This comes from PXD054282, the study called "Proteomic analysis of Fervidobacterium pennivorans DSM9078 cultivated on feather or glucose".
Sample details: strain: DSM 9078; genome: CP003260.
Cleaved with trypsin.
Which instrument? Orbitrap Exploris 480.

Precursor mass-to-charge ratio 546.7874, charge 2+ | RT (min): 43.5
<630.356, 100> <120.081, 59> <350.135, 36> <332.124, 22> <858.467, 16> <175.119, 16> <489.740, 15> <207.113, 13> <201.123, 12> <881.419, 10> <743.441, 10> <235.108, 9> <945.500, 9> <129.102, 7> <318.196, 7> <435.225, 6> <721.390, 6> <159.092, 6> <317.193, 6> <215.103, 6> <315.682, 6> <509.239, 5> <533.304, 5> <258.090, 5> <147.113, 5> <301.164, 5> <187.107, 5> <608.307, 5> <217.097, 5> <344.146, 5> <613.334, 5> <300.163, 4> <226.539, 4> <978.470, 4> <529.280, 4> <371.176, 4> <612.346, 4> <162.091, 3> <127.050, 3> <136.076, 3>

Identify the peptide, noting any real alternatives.
#1 FSDIPSTVAR (0.99)

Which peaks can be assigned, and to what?
mz,ion
120.081,Imm-F
175.119,y1
201.123,internal TV
207.113,a2
217.097,b2-H2O
235.108,b2
315.682,y6(2+)
332.124,b3-H2O
350.135,b3
533.304,y5
612.346,y6-H2O
613.334,y6-NH3
630.356,y6
743.441,y7
858.467,y8
945.500,y9
Another precursor seems to contribute: IPC(+57.02)LVTC(+57.02)TK [z=2] - y1 147.113, b3 371.176, y4 509.239, y5 608.307, y6 721.390, y7 881.419, y8 978.470